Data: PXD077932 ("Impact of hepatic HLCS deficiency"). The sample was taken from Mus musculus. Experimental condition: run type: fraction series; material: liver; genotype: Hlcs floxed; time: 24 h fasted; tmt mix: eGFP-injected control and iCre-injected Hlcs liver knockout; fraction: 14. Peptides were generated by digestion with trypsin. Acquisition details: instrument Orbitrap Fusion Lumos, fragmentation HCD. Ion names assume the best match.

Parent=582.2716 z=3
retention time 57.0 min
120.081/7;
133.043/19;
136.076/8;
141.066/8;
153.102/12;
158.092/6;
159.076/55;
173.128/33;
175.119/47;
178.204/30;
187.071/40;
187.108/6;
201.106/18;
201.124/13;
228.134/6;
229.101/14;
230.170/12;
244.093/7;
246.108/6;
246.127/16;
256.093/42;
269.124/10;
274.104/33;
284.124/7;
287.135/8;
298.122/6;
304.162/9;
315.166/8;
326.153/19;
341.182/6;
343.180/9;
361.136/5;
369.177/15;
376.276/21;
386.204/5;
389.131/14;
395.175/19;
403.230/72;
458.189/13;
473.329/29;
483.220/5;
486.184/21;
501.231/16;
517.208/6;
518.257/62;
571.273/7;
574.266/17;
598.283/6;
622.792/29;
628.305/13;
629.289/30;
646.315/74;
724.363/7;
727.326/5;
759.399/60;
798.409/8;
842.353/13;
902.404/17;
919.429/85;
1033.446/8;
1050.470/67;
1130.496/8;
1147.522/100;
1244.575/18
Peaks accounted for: y9 at 1147.522; y7 at 919.429; y5 at 646.315; y3 at 403.230; y8 at 1050.470; y4 at 518.257; y6 at 759.399; a2 at 159.076; y1 at 175.119; b3-H2O at 256.093; b2 at 187.071; SI-CO internal at 173.128; b3 at 274.104; y5-NH3 at 629.289; y10 2+ at 622.792; PPMC(cam) internal at 486.184; PPM internal at 326.153; imm(C(cam)) at 133.043; y10 at 1244.575; PM-CO internal at 201.106; y7-NH3 at 902.404; y9 2+ at 574.266; b5 at 501.231; b4-H2O at 369.177; PM internal at 229.101; PMC(cam) internal at 389.131; SI internal at 201.124; y5-H2O at 628.305; y2 at 304.162; SIN internal at 315.166; y9-NH3 at 1130.496; y2-NH3 at 287.135; y8-NH3 at 1033.446; QD internal at 244.093; y1-NH3 at 158.092; C(cam)LQD internal at 517.208; a3 at 246.108; b6 at 598.283; IN internal at 228.134; y3-NH3 at 386.204; b5-H2O at 483.220; PPMC(cam)LQ internal at 727.326
Ranking:
1) DASINPPMC(cam)LQDVER	99%
Molecular formula: C71H117N21O26S2
Theoretical neutral mass: 1743.7920 Da
Matched intensity: 81%
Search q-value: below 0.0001
Source protein: Carboxylesterase 3A (Ces3a, Q63880)
Measured neutral mass: 1743.793 Da
Order not fixed by the main ion series: D1-A2, I4-N5